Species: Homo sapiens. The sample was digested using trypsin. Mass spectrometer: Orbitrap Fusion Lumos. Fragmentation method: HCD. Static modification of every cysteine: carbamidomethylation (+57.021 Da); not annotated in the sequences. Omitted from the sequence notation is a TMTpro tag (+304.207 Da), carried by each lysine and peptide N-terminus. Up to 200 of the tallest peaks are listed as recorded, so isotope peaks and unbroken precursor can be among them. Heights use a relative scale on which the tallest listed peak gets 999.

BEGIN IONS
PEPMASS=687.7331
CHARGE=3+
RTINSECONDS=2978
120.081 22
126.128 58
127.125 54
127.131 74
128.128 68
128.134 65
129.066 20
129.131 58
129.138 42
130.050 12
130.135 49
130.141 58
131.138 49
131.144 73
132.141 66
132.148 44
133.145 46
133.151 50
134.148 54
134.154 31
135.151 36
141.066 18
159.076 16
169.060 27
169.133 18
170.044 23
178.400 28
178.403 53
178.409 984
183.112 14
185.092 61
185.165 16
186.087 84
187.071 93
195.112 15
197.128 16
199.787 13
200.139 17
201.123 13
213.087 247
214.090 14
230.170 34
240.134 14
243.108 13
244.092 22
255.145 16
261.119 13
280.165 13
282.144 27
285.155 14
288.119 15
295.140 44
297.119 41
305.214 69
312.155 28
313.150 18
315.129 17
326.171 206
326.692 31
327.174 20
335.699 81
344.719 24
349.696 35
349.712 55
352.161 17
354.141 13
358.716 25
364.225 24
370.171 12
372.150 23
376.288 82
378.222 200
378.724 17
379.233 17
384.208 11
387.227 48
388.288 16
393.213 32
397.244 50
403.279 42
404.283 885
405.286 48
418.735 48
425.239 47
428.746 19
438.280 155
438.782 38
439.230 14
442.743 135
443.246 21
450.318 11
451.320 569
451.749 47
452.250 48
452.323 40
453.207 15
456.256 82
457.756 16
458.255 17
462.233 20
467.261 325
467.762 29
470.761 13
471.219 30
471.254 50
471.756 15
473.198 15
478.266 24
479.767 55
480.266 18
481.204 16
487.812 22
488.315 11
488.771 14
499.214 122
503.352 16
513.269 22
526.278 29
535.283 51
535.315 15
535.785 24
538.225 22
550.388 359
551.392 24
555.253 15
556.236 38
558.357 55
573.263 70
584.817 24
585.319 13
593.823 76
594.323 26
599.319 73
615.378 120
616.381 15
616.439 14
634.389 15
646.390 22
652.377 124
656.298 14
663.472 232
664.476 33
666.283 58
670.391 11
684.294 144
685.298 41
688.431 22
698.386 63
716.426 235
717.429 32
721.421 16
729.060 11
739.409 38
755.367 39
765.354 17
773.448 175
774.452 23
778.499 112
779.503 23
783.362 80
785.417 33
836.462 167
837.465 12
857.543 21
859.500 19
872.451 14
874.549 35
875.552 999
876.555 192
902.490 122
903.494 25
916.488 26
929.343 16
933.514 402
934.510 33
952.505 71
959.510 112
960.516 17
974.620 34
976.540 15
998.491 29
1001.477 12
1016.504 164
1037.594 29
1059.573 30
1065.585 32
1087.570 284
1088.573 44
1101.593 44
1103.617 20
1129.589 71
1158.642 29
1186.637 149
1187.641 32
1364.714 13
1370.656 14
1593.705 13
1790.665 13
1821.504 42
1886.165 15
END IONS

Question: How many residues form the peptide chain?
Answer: 15 residues in total.

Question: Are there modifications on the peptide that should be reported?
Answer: None to report.

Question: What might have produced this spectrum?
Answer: VPGGTGEGQVPDLVK
Estimated confidence: firm

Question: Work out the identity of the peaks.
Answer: 126.128 reporter ion; 127.125 reporter ion; 127.131 reporter ion; 128.128 reporter ion; 128.134 reporter ion; 129.131 reporter ion; 129.138 reporter ion; 130.135 reporter ion; 130.141 reporter ion; 131.138 reporter ion; 131.144 reporter ion; 132.141 reporter ion; 132.148 reporter ion; 133.145 reporter ion; 133.151 reporter ion; 134.148 reporter ion; 134.154 reporter ion; 135.151 reporter ion; 141.066 GT-H2O internal; 159.076 GT internal; 169.060 GE-H2O internal; 169.133 VP-CO internal; 185.092 PD-CO internal; 186.087 GQ internal; 187.071 GE internal; 197.128 VP internal; 213.087 PD internal; 214.090 PD internal iso1; 244.092 GEG internal; 285.155 GQV internal; 288.119 TGE internal; 297.119 EGQ-H2O internal; 305.214 intact tag; 312.155 VPD internal; 313.150 PGGT internal; 315.129 EGQ internal; 326.171 PDL internal; 327.174 PDL internal iso1; 370.171 PGGTG internal; 372.150 GEGQ internal; 376.288 a1; 404.283 b1; 405.286 b1 iso1; 425.239 VPDL internal; 438.280 y5^2; 438.782 y5^2 iso1; 451.320 y1; 452.323 y1 iso1; 487.812 y6^2; 488.315 y6^2 iso1; 499.214 PGGTGE internal; 550.388 y2; 551.392 y2 iso1; 558.357 b3; 615.378 b4; 616.381 b4 iso1; 663.472 y3; 664.476 y3 iso1; 688.431 a5; 716.426 b5; 717.429 b5 iso1; 773.448 b6; 774.452 b6 iso1; 778.499 y4; 779.503 y4 iso1; 857.543 y5-H2O; 875.552 y5; 876.555 y5 iso1; 902.490 b7; 903.494 b7 iso1; 959.510 b8; 960.516 b8 iso1; 974.620 y6; 1059.573 a9; 1087.570 b9; 1088.573 b9 iso1; 1158.642 a10; 1186.637 b10; 1187.641 b10 iso1